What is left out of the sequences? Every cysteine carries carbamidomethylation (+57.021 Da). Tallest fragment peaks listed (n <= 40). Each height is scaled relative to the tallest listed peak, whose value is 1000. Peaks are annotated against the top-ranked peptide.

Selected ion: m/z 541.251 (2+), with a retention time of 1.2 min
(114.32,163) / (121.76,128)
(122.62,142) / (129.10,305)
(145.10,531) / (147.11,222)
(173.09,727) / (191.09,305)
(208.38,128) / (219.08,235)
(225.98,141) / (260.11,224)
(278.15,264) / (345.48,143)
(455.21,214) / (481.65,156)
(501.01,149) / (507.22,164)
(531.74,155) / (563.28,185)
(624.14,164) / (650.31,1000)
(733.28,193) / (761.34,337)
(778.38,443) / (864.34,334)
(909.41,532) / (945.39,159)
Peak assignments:
* 147.11 = y1
* 563.28 = y6
* 650.31 = y7
* 778.38 = y8
* 909.41 = y9
* 455.21 = y9²⁺
* 173.09 = b2
* 129.10 = y1-H2O
* 761.34 = y8-NH3
* 145.10 = a2
* 260.11 = MQ internal
Hits:
1. TAMQSGGNSTK	firm
Modified residues: none; Molecular formula: C41H72N14O18S; Theoretical neutral mass: 1080.4870 Da; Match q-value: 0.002; Neutral mass: 1080.487 Da; Order not shown by the fragments: T1-A2, G6-T10

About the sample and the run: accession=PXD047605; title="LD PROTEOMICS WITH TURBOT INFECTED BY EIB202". In terms of species, the sample is from Scophthalmus maximus. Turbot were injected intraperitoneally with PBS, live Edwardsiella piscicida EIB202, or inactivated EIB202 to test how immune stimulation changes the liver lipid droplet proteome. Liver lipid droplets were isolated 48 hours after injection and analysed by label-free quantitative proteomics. Conditions of this sample: material: liver lipid droplets; time: 48 hours post-injection; treatment: PBS injection (control). Proteins were cut into peptides with trypsin. Data were collected with HCD fragmentation on Q Exactive HF.